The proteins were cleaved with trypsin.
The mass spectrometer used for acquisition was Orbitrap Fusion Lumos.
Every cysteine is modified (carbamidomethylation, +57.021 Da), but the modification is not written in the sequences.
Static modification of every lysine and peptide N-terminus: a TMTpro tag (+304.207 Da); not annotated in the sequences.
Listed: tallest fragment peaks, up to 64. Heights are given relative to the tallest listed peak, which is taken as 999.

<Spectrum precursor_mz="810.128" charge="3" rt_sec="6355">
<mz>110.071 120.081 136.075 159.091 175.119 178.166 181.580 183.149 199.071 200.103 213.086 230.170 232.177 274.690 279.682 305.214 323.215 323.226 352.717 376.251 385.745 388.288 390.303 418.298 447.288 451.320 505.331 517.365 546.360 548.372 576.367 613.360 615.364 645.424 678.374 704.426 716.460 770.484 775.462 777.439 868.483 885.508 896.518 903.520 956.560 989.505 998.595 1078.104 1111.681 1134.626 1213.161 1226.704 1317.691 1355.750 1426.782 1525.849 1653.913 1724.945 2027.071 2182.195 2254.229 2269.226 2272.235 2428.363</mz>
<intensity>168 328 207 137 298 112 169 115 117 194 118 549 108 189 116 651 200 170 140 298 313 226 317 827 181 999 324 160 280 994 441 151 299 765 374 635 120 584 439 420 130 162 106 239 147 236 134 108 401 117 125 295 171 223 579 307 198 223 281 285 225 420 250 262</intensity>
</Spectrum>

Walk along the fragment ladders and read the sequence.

The precursor is at m/z 810.128, its charge is 3+, and its neutral mass is 2427.362 Da.

y series, C-terminal residue first, counted from water plus a proton (19.018):
y1 175.119: +156.101 = R
y3 770.484: +595.365 = possibly K(+304.21) + Y (order not shown)
y4 885.508: +115.024 = D
y5 998.595: +113.087 = L/I
y6 1111.681: +113.086 = L/I
y7 1226.704: +115.023 = D
y8 1355.750: +129.046 = E
y9 1426.782: +71.032 = A
y10 1525.849: +99.067 = V
y11 1653.913: +128.064 = Q
y12 1724.945: +71.032 = A
Whole peptide (MH+) minus the last y ion: 703.42 = residues left unassigned

b series, read from the N-terminus, starting from a proton (1.007):
b1 418.298: +417.291 = L/I with the terminal +304.21
b2 505.331: +87.033 = S
b3 576.367: +71.036 = A
b4 704.426: +128.059 = Q
b5 775.462: +71.036 = A
b6 903.520: +128.058 = Q
b(n) 1317.691: +414.171 = residues left unassigned

The steps fix LSAQAQVAEDLLD<gap 595.365>R, where a mass stands for residues that they leave open. Leu and Ile weigh the same, so both are written L.

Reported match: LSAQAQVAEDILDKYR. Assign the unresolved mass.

595.365 Da is K[+304.2071]Y, whose residues add up to 595.365.
Whole peptide: calculated 2427.362 Da, measured 2427.362.

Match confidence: very high, 99%
Peak annotations: a3 (548.372) | b1 (418.298) | tag ion (305.214) | b4 (704.426) | y3 (770.484) | y9 (1426.782) | b3 (576.367) | b5 (775.462) | y6 (1111.681) | y8(2+) (678.374) | b2 (505.331) | a1 (390.303) | y3(2+) (385.745) | y10 (1525.849) | y1 (175.119) | y7 (1226.704) | precursor (2428.363) | b6 (903.520) | y12 (1724.945) | y8 (1355.750) | imm Y (136.075) | y11 (1653.913) | internal-AQ (200.103) | b10 (1317.691) | y4 (885.508) | y5 (998.595) | y4-NH3 (868.483)